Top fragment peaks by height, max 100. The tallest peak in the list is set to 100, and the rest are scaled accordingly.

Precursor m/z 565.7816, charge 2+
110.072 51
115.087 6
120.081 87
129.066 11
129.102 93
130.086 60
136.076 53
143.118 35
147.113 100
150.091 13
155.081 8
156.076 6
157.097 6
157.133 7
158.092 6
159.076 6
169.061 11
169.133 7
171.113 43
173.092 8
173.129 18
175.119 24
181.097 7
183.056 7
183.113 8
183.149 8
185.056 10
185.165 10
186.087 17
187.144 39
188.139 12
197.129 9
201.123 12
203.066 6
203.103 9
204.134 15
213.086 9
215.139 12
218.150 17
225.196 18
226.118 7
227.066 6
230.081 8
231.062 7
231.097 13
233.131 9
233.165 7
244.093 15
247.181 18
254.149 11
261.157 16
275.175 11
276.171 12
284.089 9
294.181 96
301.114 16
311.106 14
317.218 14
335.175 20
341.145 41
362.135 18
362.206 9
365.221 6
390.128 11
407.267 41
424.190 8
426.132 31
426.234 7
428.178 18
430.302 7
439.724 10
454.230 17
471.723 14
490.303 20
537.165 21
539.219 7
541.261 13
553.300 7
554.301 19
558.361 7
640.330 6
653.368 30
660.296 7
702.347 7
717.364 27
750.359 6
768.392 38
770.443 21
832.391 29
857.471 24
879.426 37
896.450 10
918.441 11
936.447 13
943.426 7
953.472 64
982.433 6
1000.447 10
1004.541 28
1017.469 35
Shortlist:
  LGQDYM[+15.9949]IFK	0.99
Mods: oxidation on M6
Intensity explained: 51%
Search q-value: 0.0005
Neutral mass: 1129.549 Da
Order not fixed by the main ion series: none
Identified fragments: 147.113 (y1); 294.181 (y2); 129.102 (y1-H2O); 120.081 (imm(F)); 953.472 (y8-CH4SO); 130.086 (y1-NH3); 136.076 (imm(Y)); 171.113 (b2); 407.267 (y3); 768.392 (y6-CH4SO); 1017.469 (y8); 143.118 (a2); 426.132 (int DYM[+15.9949]); 653.368 (y5-CH4SO); 832.391 (y6); 717.364 (y5); 490.303 (y4-CH4SO); 554.301 (y4); 301.114 (int GQD); 471.723 (y7-H2O^2+); 276.171 (y2-H2O); 1000.447 (y8-NH3); 896.450 (y7-CH4SO); 424.190 (int YM[+15.9949]I); 660.296 (b6-CH4SO); 943.426 (y7-NH3); 539.219 (int DYM[+15.9949]I)

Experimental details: Species in the dataset: Spodoptera frugiperda and Trichoplusia ni. Experimental condition: strain: Sf21; material: cells; extract: tryptic peptides, high pH reversed-phase prefractionated; method: MaxQuant Andromeda peak list, HCD FTMS. Digestion: trypsin. The peak lists were processed by MaxQuant, which moves fragments of known charge to their 1+ m/z.